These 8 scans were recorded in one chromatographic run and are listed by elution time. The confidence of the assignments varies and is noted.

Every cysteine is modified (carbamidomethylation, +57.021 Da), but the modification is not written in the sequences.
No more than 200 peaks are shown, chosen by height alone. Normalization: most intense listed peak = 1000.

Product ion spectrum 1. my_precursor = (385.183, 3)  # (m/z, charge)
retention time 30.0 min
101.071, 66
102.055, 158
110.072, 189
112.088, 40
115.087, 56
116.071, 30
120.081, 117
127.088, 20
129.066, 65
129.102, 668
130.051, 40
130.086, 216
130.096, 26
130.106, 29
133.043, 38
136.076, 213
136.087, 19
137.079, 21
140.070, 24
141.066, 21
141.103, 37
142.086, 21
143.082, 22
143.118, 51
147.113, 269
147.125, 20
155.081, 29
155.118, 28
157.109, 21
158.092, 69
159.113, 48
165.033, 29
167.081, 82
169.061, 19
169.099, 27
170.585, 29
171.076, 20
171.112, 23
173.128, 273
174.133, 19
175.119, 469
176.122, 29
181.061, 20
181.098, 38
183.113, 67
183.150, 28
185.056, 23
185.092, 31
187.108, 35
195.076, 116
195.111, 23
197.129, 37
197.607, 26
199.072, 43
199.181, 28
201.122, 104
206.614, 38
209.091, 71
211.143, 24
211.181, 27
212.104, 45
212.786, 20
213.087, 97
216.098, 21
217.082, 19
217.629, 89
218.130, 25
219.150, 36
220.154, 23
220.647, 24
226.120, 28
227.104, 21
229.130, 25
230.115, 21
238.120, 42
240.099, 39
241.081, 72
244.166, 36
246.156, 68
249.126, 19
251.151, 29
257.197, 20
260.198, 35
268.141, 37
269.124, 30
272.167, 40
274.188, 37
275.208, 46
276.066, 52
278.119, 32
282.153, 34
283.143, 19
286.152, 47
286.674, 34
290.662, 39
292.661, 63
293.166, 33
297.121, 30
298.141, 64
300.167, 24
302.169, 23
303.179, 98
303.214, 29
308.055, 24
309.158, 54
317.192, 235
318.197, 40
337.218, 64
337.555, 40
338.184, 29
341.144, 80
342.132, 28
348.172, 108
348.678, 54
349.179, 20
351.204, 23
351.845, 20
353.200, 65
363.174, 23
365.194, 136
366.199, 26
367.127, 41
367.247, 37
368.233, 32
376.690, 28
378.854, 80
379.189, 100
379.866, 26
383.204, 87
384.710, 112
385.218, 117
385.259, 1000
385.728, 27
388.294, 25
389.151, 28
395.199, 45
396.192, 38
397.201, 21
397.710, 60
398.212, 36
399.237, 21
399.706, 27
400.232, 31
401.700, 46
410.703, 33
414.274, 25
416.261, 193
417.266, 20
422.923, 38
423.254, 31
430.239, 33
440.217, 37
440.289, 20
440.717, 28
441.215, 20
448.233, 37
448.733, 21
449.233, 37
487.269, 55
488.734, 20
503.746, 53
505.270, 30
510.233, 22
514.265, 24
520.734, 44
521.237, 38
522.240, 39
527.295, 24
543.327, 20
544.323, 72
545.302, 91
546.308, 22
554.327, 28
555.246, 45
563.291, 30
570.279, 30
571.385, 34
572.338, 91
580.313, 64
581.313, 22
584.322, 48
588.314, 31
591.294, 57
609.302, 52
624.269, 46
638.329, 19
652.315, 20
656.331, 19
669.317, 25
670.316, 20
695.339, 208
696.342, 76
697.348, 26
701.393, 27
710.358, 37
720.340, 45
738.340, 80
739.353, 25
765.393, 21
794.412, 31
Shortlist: {"ICDLM(ox)SDRK": "65%", "QEMGWFDIK": "5%"}
Fragment ions under the best match: 147.113 [y1 +K]; 303.214 [y2 +R]; 505.270 [y4 +SD]; 652.315 [y5 +M(ox)]; 765.393 [y6 +L]; 383.204 [y6^2]; 520.734 [y8^2 +CD]; 389.151 [b3 +ICD]; 129.102 [y1-H2O]; 130.086 [y1-NH3]; 400.232 [y3-H2O]; 487.269 [y4-H2O]; 588.314 [y5-CH4SO]; 701.393 [y6-CH4SO]; 112.088 [imm. R-NH3]; 133.043 [imm. C(cam)]; 521.237 [y8^2 M+1]

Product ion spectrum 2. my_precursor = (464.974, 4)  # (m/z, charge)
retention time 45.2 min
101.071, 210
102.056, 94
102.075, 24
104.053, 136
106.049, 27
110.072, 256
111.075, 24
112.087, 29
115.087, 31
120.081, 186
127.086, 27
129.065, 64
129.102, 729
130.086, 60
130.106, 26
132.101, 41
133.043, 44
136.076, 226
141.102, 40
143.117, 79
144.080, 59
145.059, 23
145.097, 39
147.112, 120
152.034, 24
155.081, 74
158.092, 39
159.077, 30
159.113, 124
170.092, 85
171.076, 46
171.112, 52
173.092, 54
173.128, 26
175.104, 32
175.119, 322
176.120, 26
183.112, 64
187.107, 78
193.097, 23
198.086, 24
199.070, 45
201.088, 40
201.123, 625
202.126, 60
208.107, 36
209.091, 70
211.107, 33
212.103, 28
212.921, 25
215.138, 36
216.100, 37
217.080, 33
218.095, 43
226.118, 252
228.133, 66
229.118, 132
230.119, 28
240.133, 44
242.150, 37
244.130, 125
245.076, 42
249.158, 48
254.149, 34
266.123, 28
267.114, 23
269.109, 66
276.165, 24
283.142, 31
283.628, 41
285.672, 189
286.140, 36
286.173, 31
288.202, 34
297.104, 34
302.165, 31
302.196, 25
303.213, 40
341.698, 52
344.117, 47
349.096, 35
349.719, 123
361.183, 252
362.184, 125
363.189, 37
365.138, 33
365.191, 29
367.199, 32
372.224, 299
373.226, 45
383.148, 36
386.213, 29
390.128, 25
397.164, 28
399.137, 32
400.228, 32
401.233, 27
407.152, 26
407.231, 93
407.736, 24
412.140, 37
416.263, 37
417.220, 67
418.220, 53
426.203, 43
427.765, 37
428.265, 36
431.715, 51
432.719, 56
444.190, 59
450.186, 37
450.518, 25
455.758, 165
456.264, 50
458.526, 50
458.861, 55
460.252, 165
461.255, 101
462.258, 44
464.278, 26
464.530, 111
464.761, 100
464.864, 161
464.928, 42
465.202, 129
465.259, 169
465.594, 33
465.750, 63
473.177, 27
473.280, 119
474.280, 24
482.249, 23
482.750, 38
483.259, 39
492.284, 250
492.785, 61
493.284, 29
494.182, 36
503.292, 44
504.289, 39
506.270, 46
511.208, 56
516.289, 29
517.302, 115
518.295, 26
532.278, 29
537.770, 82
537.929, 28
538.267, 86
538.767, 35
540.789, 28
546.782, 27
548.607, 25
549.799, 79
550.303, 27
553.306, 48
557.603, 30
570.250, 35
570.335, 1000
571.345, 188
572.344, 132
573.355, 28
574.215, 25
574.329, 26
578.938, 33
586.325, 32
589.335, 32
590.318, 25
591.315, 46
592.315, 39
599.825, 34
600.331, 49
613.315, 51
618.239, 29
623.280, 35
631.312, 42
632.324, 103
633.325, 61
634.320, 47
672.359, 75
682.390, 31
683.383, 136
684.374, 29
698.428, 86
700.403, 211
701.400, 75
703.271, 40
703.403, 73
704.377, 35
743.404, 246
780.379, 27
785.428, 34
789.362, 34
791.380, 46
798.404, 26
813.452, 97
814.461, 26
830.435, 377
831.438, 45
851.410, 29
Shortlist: {"NMHQM(ox)TDGLDKPGQIR": "99%"}
Monoisotopic mass: 1855.8669 Da
Backbone bonds with an ion: 13 of 15
Fragment ions: 175.119 [y1 +R]; 288.202 [y2 +I]; 416.263 [y3 +Q]; 473.280 [y4 +G]; 570.335 [y5 +P]; 285.672 [y5^2]; 698.428 [y6 +K]; 349.719 [y6^2]; 813.452 [y7 +D]; 407.231 [y7^2]; 492.284 [y9^2 +GL]; 549.799 [y10^2 +D]; 600.331 [y11^2 +T]; 537.929 [y14^3 +HQM(ox)]; 383.148 [b3 +NMH]; 511.208 [b4 +Q]; 158.092 [y1-NH3]; 553.306 [y5-NH3]; 540.789 [y10-H2O^2]; 591.315 [y11-H2O^2]; 365.138 [b3-H2O]; 494.182 [b4-NH3]; 218.095 [a2]; 283.142 [internal PGQ]; 286.140 [internal DGL]; 397.164 [internal MHQ]; 101.071 [imm. Q]; 104.053 [imm. M]; 110.072 [imm. H]; 112.087 [imm. R-NH3]; 102.075 [imm. Q M+1]; 111.075 [imm. H M+1]; 286.173 [y5^2 M+1]; 407.736 [y7^2 M+1]; 474.280 [y4 M+1]; 492.785 [y9^2 M+1]; 493.284 [y9^2 M+2]; 550.303 [y10^2 M+1]; 814.461 [y7 M+1]

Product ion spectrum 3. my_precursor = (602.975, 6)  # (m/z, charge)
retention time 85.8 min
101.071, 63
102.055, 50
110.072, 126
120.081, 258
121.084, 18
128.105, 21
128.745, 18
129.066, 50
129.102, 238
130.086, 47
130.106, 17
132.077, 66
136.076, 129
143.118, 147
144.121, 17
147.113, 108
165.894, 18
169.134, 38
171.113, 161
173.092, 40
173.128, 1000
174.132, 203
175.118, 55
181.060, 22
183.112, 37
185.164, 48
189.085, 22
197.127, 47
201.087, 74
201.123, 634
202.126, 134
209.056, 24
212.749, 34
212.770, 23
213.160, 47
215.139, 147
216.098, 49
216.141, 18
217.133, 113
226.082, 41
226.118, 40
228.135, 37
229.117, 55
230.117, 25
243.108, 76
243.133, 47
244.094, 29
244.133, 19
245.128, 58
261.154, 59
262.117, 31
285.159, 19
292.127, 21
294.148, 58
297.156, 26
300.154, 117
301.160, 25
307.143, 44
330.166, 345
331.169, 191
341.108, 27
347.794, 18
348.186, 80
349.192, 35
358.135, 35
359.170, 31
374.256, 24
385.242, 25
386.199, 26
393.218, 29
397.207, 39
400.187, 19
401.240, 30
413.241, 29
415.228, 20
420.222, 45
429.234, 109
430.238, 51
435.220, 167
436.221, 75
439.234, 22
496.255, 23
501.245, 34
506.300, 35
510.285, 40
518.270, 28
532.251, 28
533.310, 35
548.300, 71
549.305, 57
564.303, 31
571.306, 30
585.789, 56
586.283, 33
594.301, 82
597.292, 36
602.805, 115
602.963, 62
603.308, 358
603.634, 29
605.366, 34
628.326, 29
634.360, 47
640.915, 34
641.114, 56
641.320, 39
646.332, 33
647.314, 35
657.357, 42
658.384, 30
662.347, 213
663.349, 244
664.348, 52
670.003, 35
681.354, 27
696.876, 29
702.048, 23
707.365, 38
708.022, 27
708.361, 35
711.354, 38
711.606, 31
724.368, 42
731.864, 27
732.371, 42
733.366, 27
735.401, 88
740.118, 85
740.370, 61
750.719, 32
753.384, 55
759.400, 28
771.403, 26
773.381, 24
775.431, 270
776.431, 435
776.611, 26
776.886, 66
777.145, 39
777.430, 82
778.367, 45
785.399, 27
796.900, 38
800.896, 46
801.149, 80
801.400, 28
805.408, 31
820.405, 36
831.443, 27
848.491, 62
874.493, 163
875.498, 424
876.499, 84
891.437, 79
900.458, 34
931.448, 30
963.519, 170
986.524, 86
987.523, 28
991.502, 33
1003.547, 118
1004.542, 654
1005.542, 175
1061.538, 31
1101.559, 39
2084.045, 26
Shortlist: {"VAEIPFNSTNKYQLSIHEREDSPQSHVLVM(ox)K": "90%"}
Monoisotopic mass: 3611.8042 Da
Backbone bonds with an ion: 14 of 30
Fragment ions: 147.113 [y1 +K]; 294.148 [y2 +M(ox)]; 393.218 [y3 +V]; 506.300 [y4 +L]; 605.366 [y5 +V]; 415.228 [y7^2 +SH]; 571.306 [y10^2 +SPQ]; 670.003 [y17^3]; 171.113 [b2 +VA]; 300.154 [b3 +E]; 413.241 [b4 +I]; 510.285 [b5 +P]; 657.357 [b6 +F]; 771.403 [b7 +N]; 129.102 [y1-H2O]; 130.086 [y1-NH3]; 753.384 [b7-H2O]; 143.118 [a2]; 385.242 [a4]; 101.071 [imm. Q]; 102.055 [imm. E]; 110.072 [imm. H]; 120.081 [imm. F]; 136.076 [imm. Y]; 121.084 [imm. F M+1]; 130.106 [y1-H2O M+1]; 144.121 [a2 M+1]; 301.160 [b3 M+1]
Likely interfering peptide: SLEVLNLSSNK, charge 2, m/z 602.33; its peaks: 201.123 [b2]; 261.154 [y2]; 330.166 [b3]; 348.186 [y3]; 429.234 [b4]; 435.220 [y4]; 548.300 [y5]; 662.347 [y6]; 775.431 [y7]; 874.493 [y8]; 1003.547 [y9]

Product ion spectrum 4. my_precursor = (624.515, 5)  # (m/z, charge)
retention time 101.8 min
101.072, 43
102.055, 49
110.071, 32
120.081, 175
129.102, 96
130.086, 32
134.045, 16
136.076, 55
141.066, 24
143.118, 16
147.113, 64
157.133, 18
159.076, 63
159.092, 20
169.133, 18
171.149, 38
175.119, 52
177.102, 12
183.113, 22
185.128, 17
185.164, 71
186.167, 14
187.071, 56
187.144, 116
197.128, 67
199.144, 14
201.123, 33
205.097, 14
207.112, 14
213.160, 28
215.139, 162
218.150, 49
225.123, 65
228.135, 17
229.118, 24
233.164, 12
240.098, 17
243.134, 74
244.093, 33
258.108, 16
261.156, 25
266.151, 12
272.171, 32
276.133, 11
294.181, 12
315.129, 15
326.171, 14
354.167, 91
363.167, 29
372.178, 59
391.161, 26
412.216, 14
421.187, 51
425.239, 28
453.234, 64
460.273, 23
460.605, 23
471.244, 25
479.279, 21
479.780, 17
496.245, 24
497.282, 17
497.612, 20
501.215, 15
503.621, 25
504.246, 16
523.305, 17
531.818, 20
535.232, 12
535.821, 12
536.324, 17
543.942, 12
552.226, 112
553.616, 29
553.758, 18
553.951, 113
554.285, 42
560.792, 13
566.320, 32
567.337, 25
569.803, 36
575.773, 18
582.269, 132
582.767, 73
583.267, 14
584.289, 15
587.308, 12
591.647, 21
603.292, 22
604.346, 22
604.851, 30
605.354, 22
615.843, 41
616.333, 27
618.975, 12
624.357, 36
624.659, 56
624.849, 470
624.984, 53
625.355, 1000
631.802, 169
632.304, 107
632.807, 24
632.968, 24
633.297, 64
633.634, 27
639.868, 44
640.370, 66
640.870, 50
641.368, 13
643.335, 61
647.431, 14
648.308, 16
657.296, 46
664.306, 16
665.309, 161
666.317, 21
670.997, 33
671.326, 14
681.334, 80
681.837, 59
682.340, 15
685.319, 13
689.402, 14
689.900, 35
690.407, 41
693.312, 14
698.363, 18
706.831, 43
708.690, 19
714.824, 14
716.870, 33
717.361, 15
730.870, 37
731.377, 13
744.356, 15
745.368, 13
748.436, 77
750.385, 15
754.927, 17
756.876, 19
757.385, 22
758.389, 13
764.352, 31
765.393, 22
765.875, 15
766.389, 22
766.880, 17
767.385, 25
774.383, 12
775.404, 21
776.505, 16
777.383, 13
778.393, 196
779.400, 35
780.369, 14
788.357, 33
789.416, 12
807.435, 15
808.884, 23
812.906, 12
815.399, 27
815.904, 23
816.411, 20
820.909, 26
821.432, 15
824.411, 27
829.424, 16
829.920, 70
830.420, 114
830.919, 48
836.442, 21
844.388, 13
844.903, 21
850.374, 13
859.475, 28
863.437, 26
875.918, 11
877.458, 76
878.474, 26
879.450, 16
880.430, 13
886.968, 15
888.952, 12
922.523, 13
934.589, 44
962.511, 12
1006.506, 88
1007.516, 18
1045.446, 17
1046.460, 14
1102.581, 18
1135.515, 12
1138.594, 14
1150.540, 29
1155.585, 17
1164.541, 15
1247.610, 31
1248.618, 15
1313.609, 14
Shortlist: {"DAGFLSYKDHLPVSQVVVGDTDRQGSEAK": "90%"}
Monoisotopic mass: 3117.5367 Da
Backbone bonds with an ion: 15 of 28
Fragment ions: 147.113 [y1 +K]; 218.150 [y2 +A]; 775.404 [y7]; 496.245 [y9^2 +TD]; 553.758 [y10^2 +D]; 582.269 [y11^2 +G]; 631.802 [y12^2 +V]; 681.334 [y13^2 +V]; 730.870 [y14^2 +V]; 187.071 [b2 +DA]; 244.093 [b3 +G]; 391.161 [b4 +F]; 504.246 [b5 +L]; 1247.610 [b11]; 765.875 [b14^2 +PVS]; 829.920 [b15^2 +Q]; 553.616 [b15^3]; 879.450 [b16^2 +V]; 129.102 [y1-H2O]; 130.086 [y1-NH3]; 201.123 [y2-NH3]; 756.876 [b14-H2O^2]; 820.909 [b15-H2O^2]; 159.076 [a2]; 363.167 [a4]; 276.133 [internal AGF]; 412.216 [internal PVSQ]; 101.072 [imm. Q]; 102.055 [imm. E]; 110.071 [imm. H]; 120.081 [imm. F]; 136.076 [imm. Y]; 582.767 [y11^2 M+1]; 583.267 [y11^2 M+2]; 632.304 [y12^2 M+1]; 632.807 [y12^2 M+2]; 681.837 [y13^2 M+1]; 682.340 [y13^2 M+2]; 731.377 [y14^2 M+1]; 830.420 [b15^2 M+1]; 830.919 [b15^2 M+2]; 1248.618 [b11 M+1]

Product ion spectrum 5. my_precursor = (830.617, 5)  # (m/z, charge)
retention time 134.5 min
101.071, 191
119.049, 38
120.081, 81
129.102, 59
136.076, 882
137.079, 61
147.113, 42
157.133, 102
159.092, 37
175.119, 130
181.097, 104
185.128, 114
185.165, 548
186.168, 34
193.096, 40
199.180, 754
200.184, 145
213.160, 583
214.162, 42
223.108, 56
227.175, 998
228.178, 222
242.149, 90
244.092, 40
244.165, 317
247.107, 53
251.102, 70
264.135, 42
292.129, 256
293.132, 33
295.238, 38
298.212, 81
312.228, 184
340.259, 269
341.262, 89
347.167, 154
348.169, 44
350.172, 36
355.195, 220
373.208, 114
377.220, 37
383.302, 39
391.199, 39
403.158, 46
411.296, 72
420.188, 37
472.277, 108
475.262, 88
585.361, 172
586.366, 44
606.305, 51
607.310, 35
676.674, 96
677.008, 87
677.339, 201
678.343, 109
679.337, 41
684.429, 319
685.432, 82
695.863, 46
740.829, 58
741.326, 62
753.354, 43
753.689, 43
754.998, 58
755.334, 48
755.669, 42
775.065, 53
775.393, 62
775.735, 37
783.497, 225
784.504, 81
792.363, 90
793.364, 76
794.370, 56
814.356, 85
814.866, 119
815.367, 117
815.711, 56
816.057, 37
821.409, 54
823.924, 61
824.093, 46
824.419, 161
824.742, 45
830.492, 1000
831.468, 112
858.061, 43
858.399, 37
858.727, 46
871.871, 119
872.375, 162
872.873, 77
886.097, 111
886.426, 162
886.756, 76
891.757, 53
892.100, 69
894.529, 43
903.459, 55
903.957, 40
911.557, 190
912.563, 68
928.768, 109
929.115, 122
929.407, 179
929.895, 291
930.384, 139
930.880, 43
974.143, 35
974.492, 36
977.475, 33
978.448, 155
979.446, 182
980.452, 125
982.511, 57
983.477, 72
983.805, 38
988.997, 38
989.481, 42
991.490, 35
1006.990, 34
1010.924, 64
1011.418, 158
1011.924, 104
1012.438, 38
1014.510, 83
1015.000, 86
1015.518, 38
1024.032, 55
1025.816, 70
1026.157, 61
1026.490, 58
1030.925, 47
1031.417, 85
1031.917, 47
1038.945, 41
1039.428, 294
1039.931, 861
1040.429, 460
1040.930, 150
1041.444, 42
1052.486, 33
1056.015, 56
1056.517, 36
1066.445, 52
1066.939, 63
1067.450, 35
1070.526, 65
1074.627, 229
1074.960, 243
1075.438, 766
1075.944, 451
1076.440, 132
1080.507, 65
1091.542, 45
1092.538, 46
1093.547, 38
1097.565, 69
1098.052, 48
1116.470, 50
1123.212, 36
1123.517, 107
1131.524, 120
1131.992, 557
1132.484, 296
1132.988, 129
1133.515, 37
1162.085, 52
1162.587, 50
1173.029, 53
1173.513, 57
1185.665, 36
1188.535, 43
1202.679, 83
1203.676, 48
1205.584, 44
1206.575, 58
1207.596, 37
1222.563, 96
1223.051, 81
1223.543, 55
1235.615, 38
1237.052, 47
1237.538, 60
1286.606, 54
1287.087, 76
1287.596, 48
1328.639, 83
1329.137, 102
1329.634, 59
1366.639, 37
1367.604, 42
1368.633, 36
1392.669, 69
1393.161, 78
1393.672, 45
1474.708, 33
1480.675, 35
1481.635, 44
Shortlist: {"VLVLDDTNHERERLDQLFEM(ox)ADQYQYQVVLVEPK": "99%"}
Monoisotopic mass: 4148.0525 Da
Backbone bonds with an ion: 19 of 33
Fragment ions: 147.113 [y1 +K]; 244.165 [y2 +P]; 373.208 [y3 +E]; 472.277 [y4 +V]; 585.361 [y5 +L]; 684.429 [y6 +V]; 783.497 [y7 +V]; 911.557 [y8 +Q]; 1074.627 [y9 +Y]; 1202.679 [y10 +Q]; 213.160 [b2 +VL]; 312.228 [b3 +V]; 903.459 [b15^2]; 1024.032 [b17^2 +QL]; 1097.565 [b18^2 +F]; 1162.085 [b19^2 +E]; 775.065 [b19^3]; 1235.615 [b20^2 +M(ox)]; 1328.639 [b22^2 +AD]; 886.097 [b22^3]; 1392.669 [b23^2 +Q]; 1025.816 [b25^3 +YQ]; 129.102 [y1-H2O]; 355.195 [y3-H2O]; 894.529 [y8-NH3]; 185.165 [a2]; 391.199 [internal YQV]; 411.296 [internal VVLV]; 420.188 [internal QYQ]; 101.071 [imm. Q]; 120.081 [imm. F]; 136.076 [imm. Y]; 137.079 [imm. Y M+1]; 186.168 [a2 M+1]; 214.162 [b2 M+1]; 586.366 [y5 M+1]; 685.432 [y6 M+1]; 775.393 [b19^3 M+1]; 775.735 [b19^3 M+2]; 784.504 [y7 M+1]; 886.426 [b22^3 M+1]; 886.756 [b22^3 M+2]; 903.957 [b15^2 M+1]; 912.563 [y8 M+1]; 1026.157 [b25^3 M+1]; 1026.490 [b25^3 M+2]; 1162.587 [b19^2 M+1]; 1203.676 [y10 M+1]; 1329.137 [b22^2 M+1]; 1329.634 [b22^2 M+2]; 1393.161 [b23^2 M+1]; 1393.672 [b23^2 M+2]

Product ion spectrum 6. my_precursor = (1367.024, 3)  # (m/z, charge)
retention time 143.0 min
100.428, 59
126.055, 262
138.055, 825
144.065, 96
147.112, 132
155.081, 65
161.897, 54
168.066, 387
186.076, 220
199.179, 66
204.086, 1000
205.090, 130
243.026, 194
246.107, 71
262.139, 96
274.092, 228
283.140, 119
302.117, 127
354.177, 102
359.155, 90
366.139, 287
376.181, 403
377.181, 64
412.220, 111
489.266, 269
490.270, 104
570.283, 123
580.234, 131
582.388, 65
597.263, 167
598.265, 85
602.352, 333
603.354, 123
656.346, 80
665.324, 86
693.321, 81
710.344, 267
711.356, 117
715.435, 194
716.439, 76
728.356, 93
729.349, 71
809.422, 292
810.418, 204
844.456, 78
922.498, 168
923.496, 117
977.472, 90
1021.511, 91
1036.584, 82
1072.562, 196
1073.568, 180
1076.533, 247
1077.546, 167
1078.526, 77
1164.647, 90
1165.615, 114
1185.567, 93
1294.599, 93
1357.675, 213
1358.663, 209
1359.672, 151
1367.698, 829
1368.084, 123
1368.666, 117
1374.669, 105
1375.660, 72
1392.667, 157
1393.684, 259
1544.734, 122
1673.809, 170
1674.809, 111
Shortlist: {"SSAAPGVGTPFSYAVPGQANELVLIEWGNNPMEILINDK": "90%"}
Monoisotopic mass: 4098.0408 Da
Backbone bonds with an ion: 12 of 38
Fragment ions: 147.112 [y1 +K]; 262.139 [y2 +D]; 376.181 [y3 +N]; 489.266 [y4 +I]; 602.352 [y5 +L]; 715.435 [y6 +I]; 1072.562 [y9 +PME]; 1357.675 [y12 +GNN]; 246.107 [b3 +SSA]; 570.283 [b7]; 728.356 [b9 +GT]; 1392.667 [b15]; 359.155 [y3-NH3]; 710.344 [b9-H2O]; 1374.669 [b15-H2O]; 283.140 [internal PGQ]; 354.177 [internal PGQA]; 412.220 [internal PGVGT]; 597.263 [internal PGQANE]; 665.324 [internal PFSYAV]; 377.181 [y3 M+1]; 490.270 [y4 M+1]; 598.265 [internal PGQANE M+1]; 603.354 [y5 M+1]; 716.439 [y6 M+1]; 1073.568 [y9 M+1]

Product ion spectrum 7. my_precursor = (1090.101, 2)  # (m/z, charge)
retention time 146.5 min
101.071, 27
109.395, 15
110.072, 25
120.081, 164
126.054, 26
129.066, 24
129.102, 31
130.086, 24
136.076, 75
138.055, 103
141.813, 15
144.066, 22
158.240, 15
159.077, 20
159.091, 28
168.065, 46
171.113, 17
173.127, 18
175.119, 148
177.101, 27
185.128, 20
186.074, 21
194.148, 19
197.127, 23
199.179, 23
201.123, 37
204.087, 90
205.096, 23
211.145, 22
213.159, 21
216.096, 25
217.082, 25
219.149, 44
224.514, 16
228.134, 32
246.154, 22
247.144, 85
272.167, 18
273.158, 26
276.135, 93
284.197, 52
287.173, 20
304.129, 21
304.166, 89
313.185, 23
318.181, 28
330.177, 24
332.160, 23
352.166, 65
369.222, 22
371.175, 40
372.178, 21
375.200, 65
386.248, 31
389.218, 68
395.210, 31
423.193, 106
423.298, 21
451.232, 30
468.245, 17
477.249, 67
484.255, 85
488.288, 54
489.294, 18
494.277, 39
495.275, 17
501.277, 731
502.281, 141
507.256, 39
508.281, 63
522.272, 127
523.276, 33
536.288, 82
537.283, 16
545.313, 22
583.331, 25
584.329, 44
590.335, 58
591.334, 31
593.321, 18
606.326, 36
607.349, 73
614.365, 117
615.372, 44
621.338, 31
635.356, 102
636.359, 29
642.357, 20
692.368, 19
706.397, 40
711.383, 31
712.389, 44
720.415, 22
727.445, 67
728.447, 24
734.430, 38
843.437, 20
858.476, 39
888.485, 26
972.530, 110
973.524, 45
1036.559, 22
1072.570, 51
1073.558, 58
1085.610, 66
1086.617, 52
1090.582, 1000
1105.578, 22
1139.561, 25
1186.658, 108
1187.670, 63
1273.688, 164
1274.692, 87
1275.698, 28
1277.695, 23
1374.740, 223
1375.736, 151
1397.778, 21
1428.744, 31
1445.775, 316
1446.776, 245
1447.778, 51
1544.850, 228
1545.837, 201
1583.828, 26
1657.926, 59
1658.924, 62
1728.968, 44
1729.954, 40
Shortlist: {"VFGFAIVATSTLNMLIPSAAR": "99%"}
Monoisotopic mass: 2178.1871 Da
Backbone bonds with an ion: 17 of 20
Fragment ions: 175.119 [y1 +R]; 246.154 [y2 +A]; 501.277 [y5 +PSA]; 614.365 [y6 +I]; 727.445 [y7 +L]; 858.476 [y8 +M]; 972.530 [y9 +N]; 1085.610 [y10 +L]; 1186.658 [y11 +T]; 1273.688 [y12 +S]; 1374.740 [y13 +T]; 1445.775 [y14 +A]; 1544.850 [y15 +V]; 1657.926 [y16 +I]; 1728.968 [y17 +A]; 247.144 [b2 +VF]; 304.166 [b3 +G]; 451.232 [b4 +F]; 522.272 [b5 +A]; 635.356 [b6 +I]; 734.430 [b7 +V]; 484.255 [y5-NH3]; 1428.744 [y14-NH3]; 888.485 [b9-H2O]; 219.149 [a2]; 494.277 [a5]; 159.077 [internal SA]; 171.113 [internal VA]; 177.101 [internal FG-CO]; 185.128 [internal AI]; 205.096 [internal FG]; 211.145 [internal IP]; 213.159 [internal IV]; 228.134 [internal LN]; 276.135 [internal GFA]; 284.197 [internal AIV]; 352.166 [internal FGF]; 389.218 [internal GFAI]; 120.081 [imm. F]; 502.281 [y5 M+1]; 523.276 [b5 M+1]; 615.372 [y6 M+1]; 636.359 [b6 M+1]; 728.447 [y7 M+1]; 1086.617 [y10 M+1]; 1187.670 [y11 M+1]; 1274.692 [y12 M+1]; 1275.698 [y12 M+2]; 1375.736 [y13 M+1]; 1446.776 [y14 M+1]; 1447.778 [y14 M+2]; 1658.924 [y16 M+1]

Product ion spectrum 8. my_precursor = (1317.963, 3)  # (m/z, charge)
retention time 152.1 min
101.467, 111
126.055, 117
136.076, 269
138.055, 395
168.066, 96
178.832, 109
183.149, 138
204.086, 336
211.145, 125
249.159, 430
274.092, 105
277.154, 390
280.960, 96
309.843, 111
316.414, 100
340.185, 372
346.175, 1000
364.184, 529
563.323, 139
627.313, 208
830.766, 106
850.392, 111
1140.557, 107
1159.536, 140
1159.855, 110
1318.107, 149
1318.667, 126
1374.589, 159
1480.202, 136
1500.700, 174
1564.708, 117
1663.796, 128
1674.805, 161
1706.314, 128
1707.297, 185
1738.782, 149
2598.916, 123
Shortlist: {"IYSIPLEIM(ox)QGTGDELFDHIVSCISDFLDYM(ox)GIK": "60%"}
Fragment ions: 627.313 [y5]; 1564.708 [y13]; 277.154 [b2 +IY]; 364.184 [b3 +S]; 1663.796 [b15]; 1140.557 [y10-CH4SO]; 1500.700 [y13-CH4SO]; 346.175 [b3-H2O]; 249.159 [a2]; 183.149 [internal IP-CO]; 211.145 [internal IP]; 340.185 [internal PLE]; 136.076 [imm. Y]

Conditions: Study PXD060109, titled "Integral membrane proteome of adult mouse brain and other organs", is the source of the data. Sampled organism(s): Mus musculus. Sample conditions: genotype: wild type; material: forebrain; extract: integral membrane fraction (carbonate-extracted); time: adult. Peptides were generated by digestion with trypsin.